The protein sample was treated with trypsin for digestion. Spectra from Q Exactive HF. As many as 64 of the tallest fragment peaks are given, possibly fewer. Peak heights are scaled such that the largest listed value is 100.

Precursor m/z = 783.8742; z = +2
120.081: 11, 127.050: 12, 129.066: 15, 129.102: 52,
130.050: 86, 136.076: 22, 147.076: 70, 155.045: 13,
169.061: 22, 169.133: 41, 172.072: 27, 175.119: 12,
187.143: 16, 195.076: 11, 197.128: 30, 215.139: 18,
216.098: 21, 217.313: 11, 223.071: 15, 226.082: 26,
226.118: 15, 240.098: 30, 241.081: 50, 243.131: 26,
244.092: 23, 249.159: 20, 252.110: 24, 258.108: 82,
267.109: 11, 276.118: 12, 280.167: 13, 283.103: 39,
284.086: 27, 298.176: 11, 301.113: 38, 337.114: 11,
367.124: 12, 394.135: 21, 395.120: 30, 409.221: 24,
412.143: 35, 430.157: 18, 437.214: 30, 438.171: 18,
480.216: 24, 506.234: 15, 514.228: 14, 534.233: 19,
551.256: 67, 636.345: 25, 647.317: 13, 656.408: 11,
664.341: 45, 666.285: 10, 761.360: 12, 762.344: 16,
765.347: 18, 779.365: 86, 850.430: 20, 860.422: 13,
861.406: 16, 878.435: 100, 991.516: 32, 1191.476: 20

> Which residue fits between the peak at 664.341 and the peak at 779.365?
The gap amounts to 115.024; the matching residue is aspartate (D) at residue mass 115.027.

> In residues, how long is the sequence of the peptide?
Its length is 14 residues.

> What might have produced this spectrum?
1) LGEHNIDVLEGNEQ - 99%

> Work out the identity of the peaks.
y1-H2O = 129.07, y1-NH3 = 130.05, y1 = 147.08, internal-GN = 172.07, internal-LE-CO = 215.14, internal-NE-CO = 216.10, internal-NE-H2O = 226.08, internal-LE = 243.13, internal-NE = 244.09, internal-HN = 252.11, y2-H2O = 258.11, internal-EH = 267.11, y2 = 276.12, internal-EGN-H2O = 283.10, internal-EGN = 301.11, a4 = 409.22, y4-NH3 = 430.16, b4 = 437.21, internal-GEHN = 438.17, internal-HNID = 480.22, b5-NH3 = 534.23, b5 = 551.26, a6 = 636.35, b6-NH3 = 647.32, b6 = 664.34, b7-H2O = 761.36, b7-NH3 = 762.34, b7 = 779.37, b8-H2O = 860.42, b8-NH3 = 861.41, b8 = 878.44, b9 = 991.52

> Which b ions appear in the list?
b4, b5, b6, b7, b8 and b9.